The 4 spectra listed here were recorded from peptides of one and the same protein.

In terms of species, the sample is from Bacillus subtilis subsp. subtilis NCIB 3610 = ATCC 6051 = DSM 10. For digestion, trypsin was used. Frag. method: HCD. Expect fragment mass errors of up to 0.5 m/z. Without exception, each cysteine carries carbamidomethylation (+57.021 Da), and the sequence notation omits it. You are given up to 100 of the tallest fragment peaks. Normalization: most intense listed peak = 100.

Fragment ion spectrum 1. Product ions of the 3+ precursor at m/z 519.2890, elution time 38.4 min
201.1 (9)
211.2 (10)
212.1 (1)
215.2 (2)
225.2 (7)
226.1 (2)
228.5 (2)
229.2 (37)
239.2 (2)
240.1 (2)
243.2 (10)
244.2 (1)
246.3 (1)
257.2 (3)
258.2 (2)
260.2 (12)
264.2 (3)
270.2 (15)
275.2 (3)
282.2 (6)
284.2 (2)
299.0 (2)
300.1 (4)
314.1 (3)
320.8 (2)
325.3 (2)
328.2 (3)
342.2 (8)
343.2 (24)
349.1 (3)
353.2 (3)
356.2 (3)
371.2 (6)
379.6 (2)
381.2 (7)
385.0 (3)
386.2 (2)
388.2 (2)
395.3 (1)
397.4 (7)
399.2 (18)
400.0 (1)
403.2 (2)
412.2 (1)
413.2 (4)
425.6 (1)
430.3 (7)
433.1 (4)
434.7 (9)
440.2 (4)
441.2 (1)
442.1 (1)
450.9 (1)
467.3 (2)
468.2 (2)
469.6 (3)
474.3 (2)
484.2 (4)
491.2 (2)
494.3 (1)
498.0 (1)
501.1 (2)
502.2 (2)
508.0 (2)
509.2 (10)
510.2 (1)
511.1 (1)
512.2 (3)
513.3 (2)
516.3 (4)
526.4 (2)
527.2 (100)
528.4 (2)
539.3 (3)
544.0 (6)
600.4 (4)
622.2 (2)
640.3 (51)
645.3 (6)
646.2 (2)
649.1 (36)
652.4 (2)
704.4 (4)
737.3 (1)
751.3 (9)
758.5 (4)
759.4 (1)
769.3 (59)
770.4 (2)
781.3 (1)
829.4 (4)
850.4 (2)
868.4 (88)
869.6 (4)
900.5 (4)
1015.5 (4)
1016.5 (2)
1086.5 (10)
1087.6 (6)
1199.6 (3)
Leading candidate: MQPLADAAIELQKK (99%)
Annotation: [(243.2, "b_2-NH3"), (257.2, "y_2-H2O"), (260.2, "b_2"), (275.2, "y_2"), (403.2, "y_3"), (516.3, "y_4"), (544.0, "y_10(2+)"), (600.4, "y_11(2+)"), (645.3, "y_5"), (646.2, "y_5 isotope"), (649.1, "y_12(2+)"), (758.5, "y_6"), (759.4, "y_6 isotope"), (829.4, "y_7"), (900.5, "y_8"), (1015.5, "y_9"), (1016.5, "y_9 isotope"), (1086.5, "y_10"), (1087.6, "y_10 isotope"), (1199.6, "y_11")]

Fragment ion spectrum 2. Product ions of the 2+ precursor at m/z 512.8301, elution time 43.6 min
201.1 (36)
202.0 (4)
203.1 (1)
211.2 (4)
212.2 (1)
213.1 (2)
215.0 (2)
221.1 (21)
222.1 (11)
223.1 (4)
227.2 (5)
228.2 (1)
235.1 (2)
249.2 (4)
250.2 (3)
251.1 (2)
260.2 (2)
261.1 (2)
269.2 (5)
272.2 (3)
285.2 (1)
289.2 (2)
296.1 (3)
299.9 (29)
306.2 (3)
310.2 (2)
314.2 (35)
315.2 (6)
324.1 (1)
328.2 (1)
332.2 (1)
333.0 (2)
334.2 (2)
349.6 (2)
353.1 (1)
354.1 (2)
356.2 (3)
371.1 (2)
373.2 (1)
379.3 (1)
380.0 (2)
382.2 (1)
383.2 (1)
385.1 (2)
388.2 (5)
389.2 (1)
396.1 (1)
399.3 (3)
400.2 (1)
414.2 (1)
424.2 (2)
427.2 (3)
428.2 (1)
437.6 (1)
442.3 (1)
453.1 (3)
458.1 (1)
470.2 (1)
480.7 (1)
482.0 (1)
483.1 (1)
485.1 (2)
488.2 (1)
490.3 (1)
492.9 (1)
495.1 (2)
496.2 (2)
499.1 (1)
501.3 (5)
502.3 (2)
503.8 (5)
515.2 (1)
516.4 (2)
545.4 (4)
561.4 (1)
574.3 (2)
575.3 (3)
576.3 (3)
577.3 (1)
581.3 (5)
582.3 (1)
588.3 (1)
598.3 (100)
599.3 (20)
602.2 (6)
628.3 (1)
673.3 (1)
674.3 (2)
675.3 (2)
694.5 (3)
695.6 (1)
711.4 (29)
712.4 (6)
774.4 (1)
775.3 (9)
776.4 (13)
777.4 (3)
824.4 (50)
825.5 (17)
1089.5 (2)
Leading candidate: TVILPIVNR (99%)
Annotation: [(201.1, "b_2"), (272.2, "y_2-NH3"), (296.1, "b_3-H2O"), (299.9, "y_5(2+)"), (314.2, "b_3"), (356.2, "y_6(2+)"), (371.1, "y_3-NH3"), (388.2, "y_3"), (389.2, "y_3 isotope"), (399.3, "a_4"), (427.2, "b_4"), (501.3, "y_4"), (502.3, "y_4 isotope"), (503.8, "parent-H2O(2+)"), (581.3, "y_5-NH3"), (582.3, "y_5-NH3 isotope"), (598.3, "y_5"), (599.3, "y_5 isotope"), (694.5, "y_6-NH3"), (695.6, "y_6-NH3 isotope"), (711.4, "y_6"), (712.4, "y_6 isotope"), (824.4, "y_7"), (825.5, "y_7 isotope")]

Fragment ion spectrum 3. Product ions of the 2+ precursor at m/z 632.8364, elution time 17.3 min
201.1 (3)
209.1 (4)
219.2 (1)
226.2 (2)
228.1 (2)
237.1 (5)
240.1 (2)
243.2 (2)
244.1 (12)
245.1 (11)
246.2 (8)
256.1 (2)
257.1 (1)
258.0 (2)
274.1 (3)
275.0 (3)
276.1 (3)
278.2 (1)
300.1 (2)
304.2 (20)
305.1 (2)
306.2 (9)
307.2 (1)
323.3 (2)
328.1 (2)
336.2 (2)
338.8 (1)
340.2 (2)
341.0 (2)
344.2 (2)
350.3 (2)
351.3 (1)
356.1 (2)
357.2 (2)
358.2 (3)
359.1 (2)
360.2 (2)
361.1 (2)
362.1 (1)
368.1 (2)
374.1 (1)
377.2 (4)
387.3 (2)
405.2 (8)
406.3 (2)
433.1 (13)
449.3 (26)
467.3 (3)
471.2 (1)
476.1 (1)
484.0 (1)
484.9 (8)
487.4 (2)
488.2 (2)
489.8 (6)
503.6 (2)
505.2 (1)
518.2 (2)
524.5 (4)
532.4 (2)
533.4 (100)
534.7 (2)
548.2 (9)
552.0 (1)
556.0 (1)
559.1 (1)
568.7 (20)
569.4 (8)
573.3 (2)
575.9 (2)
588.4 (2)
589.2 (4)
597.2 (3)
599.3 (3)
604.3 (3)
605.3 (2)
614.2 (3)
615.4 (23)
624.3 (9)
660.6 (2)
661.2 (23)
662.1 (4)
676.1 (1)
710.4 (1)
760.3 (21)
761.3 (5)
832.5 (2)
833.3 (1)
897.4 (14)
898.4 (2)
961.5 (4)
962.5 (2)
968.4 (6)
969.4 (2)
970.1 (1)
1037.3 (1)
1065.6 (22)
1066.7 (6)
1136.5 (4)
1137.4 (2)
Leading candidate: KAPAHVIDEER (99%)
Annotation: [(304.2, "y_2"), (433.1, "y_3"), (449.3, "y_7(2+)"), (484.9, "y_8(2+)"), (487.4, "b_5-H2O"), (533.4, "y_9(2+)"), (548.2, "y_4"), (568.7, "y_10(2+)"), (604.3, "b_6"), (661.2, "y_5"), (662.1, "y_5 isotope"), (760.3, "y_6"), (761.3, "y_6 isotope"), (832.5, "b_8"), (833.3, "b_8 isotope"), (897.4, "y_7"), (898.4, "y_7 isotope"), (961.5, "b_9"), (962.5, "b_9 isotope"), (968.4, "y_8"), (969.4, "y_8 isotope"), (1065.6, "y_9"), (1066.7, "y_9 isotope"), (1136.5, "y_10"), (1137.4, "y_10 isotope")]

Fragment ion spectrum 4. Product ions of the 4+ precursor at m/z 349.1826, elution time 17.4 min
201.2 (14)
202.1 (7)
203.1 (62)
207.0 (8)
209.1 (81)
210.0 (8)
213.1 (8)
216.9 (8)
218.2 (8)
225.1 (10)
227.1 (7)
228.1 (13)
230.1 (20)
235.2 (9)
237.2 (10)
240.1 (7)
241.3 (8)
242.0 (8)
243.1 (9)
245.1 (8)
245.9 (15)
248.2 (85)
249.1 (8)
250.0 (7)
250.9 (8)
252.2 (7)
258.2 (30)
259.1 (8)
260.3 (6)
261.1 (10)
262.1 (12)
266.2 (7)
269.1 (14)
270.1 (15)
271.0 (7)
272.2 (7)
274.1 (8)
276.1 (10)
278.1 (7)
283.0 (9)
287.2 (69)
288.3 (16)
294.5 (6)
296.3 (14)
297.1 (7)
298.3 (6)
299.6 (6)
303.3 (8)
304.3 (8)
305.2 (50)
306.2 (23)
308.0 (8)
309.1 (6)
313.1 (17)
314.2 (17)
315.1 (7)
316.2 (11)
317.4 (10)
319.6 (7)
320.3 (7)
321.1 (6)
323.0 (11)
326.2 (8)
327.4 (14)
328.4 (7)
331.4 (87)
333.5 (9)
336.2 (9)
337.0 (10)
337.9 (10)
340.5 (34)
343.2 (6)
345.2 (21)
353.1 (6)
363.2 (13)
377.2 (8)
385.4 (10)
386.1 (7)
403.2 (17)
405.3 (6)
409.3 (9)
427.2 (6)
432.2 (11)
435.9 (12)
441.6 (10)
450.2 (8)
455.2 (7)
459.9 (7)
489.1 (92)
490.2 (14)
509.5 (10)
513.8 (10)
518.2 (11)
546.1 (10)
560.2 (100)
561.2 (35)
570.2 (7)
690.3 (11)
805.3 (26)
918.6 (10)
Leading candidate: APAHVIDEEREK (99%)
Annotation: [(240.1, "b_3"), (276.1, "y_2"), (377.2, "b_4"), (403.2, "y_6(2+)"), (432.2, "y_3"), (459.9, "y_7(2+)"), (509.5, "y_8(2+)"), (560.2, "b_10(2+)"), (690.3, "y_5"), (805.3, "y_6"), (918.6, "y_7")]

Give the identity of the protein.
Valine--tRNA ligase (valS, Q05873).

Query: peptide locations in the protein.
TVILPIVNR (249-257), MQPLADAAIELQKK (368-381), KAPAHVIDEER (848-858), APAHVIDEEREK (849-860).

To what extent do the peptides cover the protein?
The sequence coverage is 36 of 880 residues, equal to 4%.